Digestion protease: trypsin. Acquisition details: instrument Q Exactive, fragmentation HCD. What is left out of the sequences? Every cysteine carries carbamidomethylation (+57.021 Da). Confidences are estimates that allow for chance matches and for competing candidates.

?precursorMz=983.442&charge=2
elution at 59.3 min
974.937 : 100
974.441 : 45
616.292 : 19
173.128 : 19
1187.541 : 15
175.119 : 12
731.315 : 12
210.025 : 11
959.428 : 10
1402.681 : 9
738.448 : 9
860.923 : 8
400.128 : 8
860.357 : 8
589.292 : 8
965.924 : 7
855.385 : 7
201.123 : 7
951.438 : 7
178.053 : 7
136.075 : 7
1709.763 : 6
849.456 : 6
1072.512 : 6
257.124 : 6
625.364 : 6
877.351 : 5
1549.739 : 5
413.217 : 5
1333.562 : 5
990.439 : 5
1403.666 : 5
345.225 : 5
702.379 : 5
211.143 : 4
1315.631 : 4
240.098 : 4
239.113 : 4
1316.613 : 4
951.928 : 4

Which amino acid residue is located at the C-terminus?
Arginine [R].

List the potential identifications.
QQCFSKDIVEN[Deamidated]YFMR
Certainty: 99%
Other possibilities: -

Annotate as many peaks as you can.
imm(Y) at 136.075; y(1)+ at 175.119; b(2)-H2O+ at 239.113; b(2)-NH3+ at 240.098; b(2)+ at 257.124; b(3)-NH3+ at 400.128; y(4)+ at 616.292; y(5)+ at 731.315; y(13)++ at 855.385; y(6)+ at 860.357; b(7)-NH3+ at 877.351; y(7)+ at 959.428; prec-H2O++ at 974.441; prec-NH3++ at 974.937; b(8)-NH3+ at 990.439; y(8)+ at 1072.512; y(9)+ at 1187.541; y(10)+ at 1315.631; b(11)-NH3+ at 1333.562; y(11)+ at 1402.681; y(12)+ at 1549.739; y(13)+ at 1709.763

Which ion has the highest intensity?
The peak at m/z 974.937 is assigned to prec-NH3++, which represents the whole peptide after loss of ammonia.